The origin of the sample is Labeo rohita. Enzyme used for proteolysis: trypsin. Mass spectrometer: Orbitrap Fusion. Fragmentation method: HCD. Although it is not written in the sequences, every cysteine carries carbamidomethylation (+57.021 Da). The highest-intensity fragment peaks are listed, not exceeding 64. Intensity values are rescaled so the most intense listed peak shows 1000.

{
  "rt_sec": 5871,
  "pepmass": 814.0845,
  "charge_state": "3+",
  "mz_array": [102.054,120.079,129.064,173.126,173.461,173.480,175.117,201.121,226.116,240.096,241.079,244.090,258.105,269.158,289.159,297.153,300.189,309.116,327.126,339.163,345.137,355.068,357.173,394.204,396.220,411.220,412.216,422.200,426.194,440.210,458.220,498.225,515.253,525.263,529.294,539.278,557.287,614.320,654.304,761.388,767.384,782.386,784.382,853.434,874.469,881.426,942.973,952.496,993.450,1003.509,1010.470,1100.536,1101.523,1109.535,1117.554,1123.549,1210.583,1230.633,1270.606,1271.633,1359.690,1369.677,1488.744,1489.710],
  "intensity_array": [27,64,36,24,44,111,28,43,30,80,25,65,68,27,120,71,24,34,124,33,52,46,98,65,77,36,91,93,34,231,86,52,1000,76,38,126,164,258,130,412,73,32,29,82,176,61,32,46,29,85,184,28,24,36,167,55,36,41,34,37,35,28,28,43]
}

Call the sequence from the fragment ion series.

Precursor record: m/z 814.0845 | charge 3+ | neutral mass 2439.232 Da.

y series, read from the C-terminus, starting from water plus a proton (19.018):
y1 175.117: +156.099 = R
y2 289.159: +114.042 = N
y4 515.253: +226.094 = a gap that may be E + P (this step gives no order)
y5 614.320: +99.067 = V
y6 761.388: +147.068 = F
y7 874.469: +113.081 = L/I
y8 1003.509: +129.040 = E
y9 1117.554: +114.045 = N
y10 1230.633: +113.079 = L/I
How far from the last y ion to MH+? 1209.61 = residues not identified by this step

b series, reading in from the N-terminus, initial value a proton (1.007):
b2 258.105: +257.098 = a gap that may be A + W, or C(+57.02) + P, or E + Q (this step gives no order)
b3 345.137: +87.032 = S
b4 458.220: +113.083 = L/I
b5 557.287: +99.067 = V
b 853.434: +296.147 = residues not identified by this step
b 952.496: +99.062 = V
b 1210.583: +258.087 = tentatively E + E

Sequence with mass gaps: {257.098}SLV{296.147}V{258.087}LNELFV{226.094}NR. Leu and Ile weigh the same, so both are written L.

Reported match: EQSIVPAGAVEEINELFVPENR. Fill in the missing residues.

EQ accounts for the 257.098 gap (calc. 257.101).
PAGA accounts for the 296.147 gap (calc. 296.148).
EE accounts for the 258.087 gap (calc. 258.085).
PE accounts for the 226.094 gap (calc. 226.095).
Total: 2439.228 Da calculated, 2439.232 Da from the precursor.

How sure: 99%
Annotation:
y1 175.117
y2 289.159
y4 515.253
y5 614.320
y6 761.388
y7 874.469
y8 1003.509
y9 1117.554
y10 1230.633
b2 258.105
b3 345.137
b4 458.220
b5 557.287
b9 853.434
b10 952.496
b12 1210.583
y4-NH3 498.225
b2-H2O 240.096
b2-NH3 241.079
b3-H2O 327.126
b4-H2O 440.210
b5-H2O 539.278
a1 102.054
a5 529.294
int(AG) 129.064
int(SI-CO) 173.126
int(SI) 201.121
int(PAG) 226.116
int(NE) 244.090
int(PAGA) 297.153
int(SIV) 300.189
int(EIN-H2O) 339.163
int(EIN) 357.173
int(PAGAV) 396.220
int(PAGAVE) 525.263
F immonium 120.079